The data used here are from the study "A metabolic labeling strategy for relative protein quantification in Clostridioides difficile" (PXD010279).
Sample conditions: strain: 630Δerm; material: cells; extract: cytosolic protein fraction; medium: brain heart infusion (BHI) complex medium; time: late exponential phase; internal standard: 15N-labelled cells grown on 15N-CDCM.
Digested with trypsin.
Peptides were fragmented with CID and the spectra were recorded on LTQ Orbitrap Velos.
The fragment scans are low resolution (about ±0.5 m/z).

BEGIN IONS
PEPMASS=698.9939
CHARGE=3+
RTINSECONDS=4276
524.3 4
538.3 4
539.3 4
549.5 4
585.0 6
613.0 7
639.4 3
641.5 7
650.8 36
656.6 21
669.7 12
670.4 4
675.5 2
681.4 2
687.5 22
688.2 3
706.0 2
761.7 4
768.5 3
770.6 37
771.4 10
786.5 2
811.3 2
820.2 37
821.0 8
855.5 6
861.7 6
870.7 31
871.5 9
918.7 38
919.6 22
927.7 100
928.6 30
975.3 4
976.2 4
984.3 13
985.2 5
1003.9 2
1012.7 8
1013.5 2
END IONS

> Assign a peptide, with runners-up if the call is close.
{"AGINTVEELANKSEDDMMK": "99%"}

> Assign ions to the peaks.
y4+ (524.3) | y5+ (639.4) | y6+ (768.5) | y7+ (855.5) | y9++ (549.5) | y10++ (585.0) | y11++ (641.5) | y13++ (770.6) | y14++ (820.2) | y15++ (870.7) | y16++ (927.7) | y17++ (984.3) | y17+++ (656.6) | y18++ (1012.7) | b6-H2O+ (538.3)